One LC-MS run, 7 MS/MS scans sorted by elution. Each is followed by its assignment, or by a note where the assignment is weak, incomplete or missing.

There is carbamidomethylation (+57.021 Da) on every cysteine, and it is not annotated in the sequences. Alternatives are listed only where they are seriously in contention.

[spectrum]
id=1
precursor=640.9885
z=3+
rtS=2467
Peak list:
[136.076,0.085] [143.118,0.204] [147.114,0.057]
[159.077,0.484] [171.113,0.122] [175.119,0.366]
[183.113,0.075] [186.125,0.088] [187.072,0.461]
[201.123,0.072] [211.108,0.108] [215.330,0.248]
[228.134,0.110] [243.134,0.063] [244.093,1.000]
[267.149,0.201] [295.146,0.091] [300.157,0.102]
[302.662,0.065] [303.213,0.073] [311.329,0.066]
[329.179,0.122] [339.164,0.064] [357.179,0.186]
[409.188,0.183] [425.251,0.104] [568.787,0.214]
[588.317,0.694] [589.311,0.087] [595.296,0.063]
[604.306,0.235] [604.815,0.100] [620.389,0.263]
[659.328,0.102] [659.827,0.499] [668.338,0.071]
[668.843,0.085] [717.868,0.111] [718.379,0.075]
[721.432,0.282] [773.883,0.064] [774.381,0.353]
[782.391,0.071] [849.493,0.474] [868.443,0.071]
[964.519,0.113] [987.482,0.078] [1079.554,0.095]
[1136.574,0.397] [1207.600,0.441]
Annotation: y1 +R at 175.119, y2 +K at 303.213, y5 +GFI at 620.389, y6 +T at 721.432, y8 +GA at 849.493, y8^2 at 425.251, y9 +D at 964.519, y10 +D at 1079.554, y11 +G at 1136.574, y11^2 at 568.787, y12 +A at 1207.600, y12^2 at 604.306, y13^2 +Q at 668.338, y14^2 +V at 717.868, y15^2 +E at 782.391, b2 +DA at 187.072, b3 +G at 244.093, b4 +L at 357.179, y12-18^2 at 595.296, y13-18^2 at 659.328, y13-17^2 at 659.827, y15-17^2 at 773.883, b4-18 at 339.164, a2 at 159.077, a4 at 329.179, internal GL-28 at 143.118, internal GL at 171.113, internal VQ at 228.134, internal LE at 243.134, internal GLE at 300.157, y13^2 13C at 668.843, y15-17^2 13C at 774.381
Candidate: DAGLEVQAGDDGATGFIKR via the M+1 peak (99%)

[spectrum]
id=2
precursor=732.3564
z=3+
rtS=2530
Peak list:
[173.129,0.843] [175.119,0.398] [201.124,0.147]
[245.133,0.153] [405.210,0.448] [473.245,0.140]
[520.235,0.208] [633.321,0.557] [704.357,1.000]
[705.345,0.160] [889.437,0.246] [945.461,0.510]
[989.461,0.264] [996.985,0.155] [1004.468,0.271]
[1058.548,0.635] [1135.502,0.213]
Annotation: y1 +R at 175.119, y3 +TE at 405.210, y4 +D at 520.235, y5 +I at 633.321, y6 +A at 704.357, y8 +NA at 889.437, y9 +D at 1004.468, y10 +M at 1135.502, b2 +SL at 201.124, b9 at 945.461, b10 +L at 1058.548, a2 at 173.129, internal LM at 245.133, internal LLMD at 473.245
Candidate: SLSSGRDELLMDNAAIDTER via the M+2 peak (99%)

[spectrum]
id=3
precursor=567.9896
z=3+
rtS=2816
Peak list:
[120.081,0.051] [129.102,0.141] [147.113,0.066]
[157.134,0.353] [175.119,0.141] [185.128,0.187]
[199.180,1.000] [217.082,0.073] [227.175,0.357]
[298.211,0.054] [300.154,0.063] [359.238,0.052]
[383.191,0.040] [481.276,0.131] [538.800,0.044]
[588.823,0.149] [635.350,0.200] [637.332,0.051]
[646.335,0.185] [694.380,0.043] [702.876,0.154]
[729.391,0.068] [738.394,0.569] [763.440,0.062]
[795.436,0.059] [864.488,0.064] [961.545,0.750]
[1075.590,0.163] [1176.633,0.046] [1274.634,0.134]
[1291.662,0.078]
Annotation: y1 +R at 175.119, y3 +LA at 359.238, y5 +FE at 635.350, y7 +SK[+14.0157] at 864.488, y8 +P at 961.545, y8^2 at 481.276, y9 +N at 1075.590, y10 +T at 1176.633, y10^2 at 588.823, y11 +D at 1291.662, y11^2 at 646.335, y12^2 +I at 702.876, y13^2 +A at 738.394, b2 +II at 227.175, b3 +A at 298.211, y11-17 at 1274.634, y11-18^2 at 637.332, y13-18^2 at 729.391, a2 at 199.180, internal IA-28 at 157.134, internal IA at 185.128, internal DT at 217.082, internal AID at 300.154, imm(F) at 120.081
Candidate: IIAIDTNPSK[+14.0157]FELAR (75%)

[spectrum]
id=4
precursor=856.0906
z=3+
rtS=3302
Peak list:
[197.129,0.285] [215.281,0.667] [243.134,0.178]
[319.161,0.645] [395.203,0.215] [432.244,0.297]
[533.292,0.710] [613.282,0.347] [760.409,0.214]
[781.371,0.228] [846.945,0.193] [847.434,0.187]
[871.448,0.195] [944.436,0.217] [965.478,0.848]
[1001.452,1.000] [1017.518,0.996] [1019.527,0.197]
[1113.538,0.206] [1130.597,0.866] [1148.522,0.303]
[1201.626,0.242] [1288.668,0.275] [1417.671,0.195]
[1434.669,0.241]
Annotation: y3 +GDK at 319.161, y4 +I at 432.244, y5 +T at 533.292, y7 +NL at 760.409, y9 +EQ at 1017.518, y10 +I at 1130.597, y11 +A at 1201.626, y12 +S at 1288.668, b4 at 395.203, b6 +MS at 613.282, b8 +PA at 781.371, b9 +Y at 944.436, b10 +G at 1001.452, b11 +F at 1148.522, b14 +QSA at 1434.669, y8-17 at 871.448, internal IE at 243.134
Candidate: GSIHMSPAYGFQSAIEQNLTIGDK via the M+2 peak (99%)

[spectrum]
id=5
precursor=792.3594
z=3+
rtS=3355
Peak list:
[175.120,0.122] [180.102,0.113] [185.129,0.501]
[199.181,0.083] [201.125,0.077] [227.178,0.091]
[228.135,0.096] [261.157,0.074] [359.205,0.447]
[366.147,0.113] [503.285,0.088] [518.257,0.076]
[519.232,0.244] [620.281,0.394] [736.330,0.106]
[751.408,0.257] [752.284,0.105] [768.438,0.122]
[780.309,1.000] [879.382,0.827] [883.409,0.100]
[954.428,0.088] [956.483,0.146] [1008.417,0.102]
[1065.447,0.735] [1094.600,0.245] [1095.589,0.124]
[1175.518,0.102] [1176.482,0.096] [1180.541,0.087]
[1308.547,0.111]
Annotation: y1 +R at 175.120, y3 +PS at 359.205, y4 +C at 519.232, y5 +T at 620.281, y6 +C at 780.309, y7 +V at 879.382, y8 +E at 1008.417, y9 +G at 1065.447, b2 +AI at 185.129, b5 +EGF at 518.257, b7 +AM[+15.9949] at 736.330, b8 +F at 883.409, b9 +A at 954.428, y10-17 at 1176.482, internal LN at 228.135, internal FAM[+15.9949] at 366.147
Candidate: AIEGFAM[+15.9949]FALNQGEVCTCPSR via the M+1 peak (95%)

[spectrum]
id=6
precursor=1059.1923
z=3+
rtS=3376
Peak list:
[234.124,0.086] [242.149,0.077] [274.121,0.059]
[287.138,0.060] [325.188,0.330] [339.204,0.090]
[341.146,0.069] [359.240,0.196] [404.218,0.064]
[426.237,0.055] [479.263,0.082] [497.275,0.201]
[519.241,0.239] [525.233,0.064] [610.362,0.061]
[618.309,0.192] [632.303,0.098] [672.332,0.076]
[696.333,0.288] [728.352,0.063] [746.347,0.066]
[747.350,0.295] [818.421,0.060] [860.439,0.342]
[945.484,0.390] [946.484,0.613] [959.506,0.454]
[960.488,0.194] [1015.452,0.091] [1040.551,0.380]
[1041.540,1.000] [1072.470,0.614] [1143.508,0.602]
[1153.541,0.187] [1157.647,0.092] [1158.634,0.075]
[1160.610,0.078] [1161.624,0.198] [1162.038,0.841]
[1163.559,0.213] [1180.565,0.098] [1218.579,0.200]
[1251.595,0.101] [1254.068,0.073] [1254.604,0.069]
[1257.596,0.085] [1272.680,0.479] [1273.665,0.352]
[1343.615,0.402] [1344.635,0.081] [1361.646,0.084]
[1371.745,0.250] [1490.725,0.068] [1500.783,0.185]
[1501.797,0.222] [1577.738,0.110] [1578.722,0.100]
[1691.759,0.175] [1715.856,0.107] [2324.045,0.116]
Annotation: y6 at 696.333, y9 +GFD at 1015.452, y10 +G at 1072.470, y11 +A at 1143.508, y13 +SL at 1343.615, y15 +SF at 1577.738, y16 +N at 1691.759, y21^2 at 1162.038, y22^2 +I at 1218.579, y25^2 +NTA at 1361.646, b3 +LGA at 242.149, b4 +P at 339.204, internal NTA at 287.138, internal PIN at 325.188, internal PEN at 341.146, internal PINT at 426.237, internal PINTA at 497.275, internal PENYK at 632.303, internal PENYKN at 746.347, internal PENYKN 13C at 747.350
Candidate: LGAPINTAIPENYKNSFSLAGGFDYAATDR via the M+2 peak (90%)

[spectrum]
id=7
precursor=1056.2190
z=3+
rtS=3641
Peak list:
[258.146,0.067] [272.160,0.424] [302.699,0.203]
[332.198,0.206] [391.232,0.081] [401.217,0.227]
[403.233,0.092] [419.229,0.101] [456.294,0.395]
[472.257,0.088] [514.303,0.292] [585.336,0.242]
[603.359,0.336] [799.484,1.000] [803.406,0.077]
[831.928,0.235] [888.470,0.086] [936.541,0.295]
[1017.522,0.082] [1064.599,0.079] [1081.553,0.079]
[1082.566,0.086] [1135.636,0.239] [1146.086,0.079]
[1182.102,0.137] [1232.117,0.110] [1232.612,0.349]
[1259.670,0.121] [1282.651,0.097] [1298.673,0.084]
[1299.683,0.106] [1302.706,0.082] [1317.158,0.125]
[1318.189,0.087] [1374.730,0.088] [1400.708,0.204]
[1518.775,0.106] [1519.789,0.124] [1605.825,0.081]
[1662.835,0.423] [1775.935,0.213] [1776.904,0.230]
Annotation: y4 at 456.294, y7 +PVF at 799.484, y8 +H at 936.541, y9 +Q at 1064.599, y10 +A at 1135.636, y13 +GYY at 1518.775, y14 +S at 1605.825, y14^2 at 803.406, y15 +G at 1662.835, y15^2 at 831.928, y16 +L at 1775.935, y16^2 at 888.470, y20^2 at 1081.553, y21^2 +E at 1146.086, y25^2 at 1317.158, b3 +SIA at 272.160, b4 +F at 419.229, b6 +LA at 603.359, b24^2 at 1232.117, b4-18 at 401.217, b5-18 at 514.303, b6-18 at 585.336, a4 at 391.232, internal SGL at 258.146, internal IAF at 332.198, internal AFLA at 403.233, b24^2 13C at 1232.612, y13 13C at 1519.789
Candidate: SIAFLAVTAEESGLLGSGYYAQHPVFPLAR via the M+2 peak (99%)

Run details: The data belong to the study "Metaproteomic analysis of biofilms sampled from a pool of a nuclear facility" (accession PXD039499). Bead-beating extraction, short SDS-PAGE band, reduction and alkylation, trypsin digestion; nanoLC on C18, 60 min gradient, Q Exactive HF data-dependent top20. The sample: organism: biofilm bacterial community (Sphingomonas, Caulobacter, Acidovorax); material: biofilm scraped from pool wall; setting: storage pool for radioactive materials in a nuclear facility. Enzymatic digestion was performed using trypsin. Mass spectrometer: Q Exactive HF.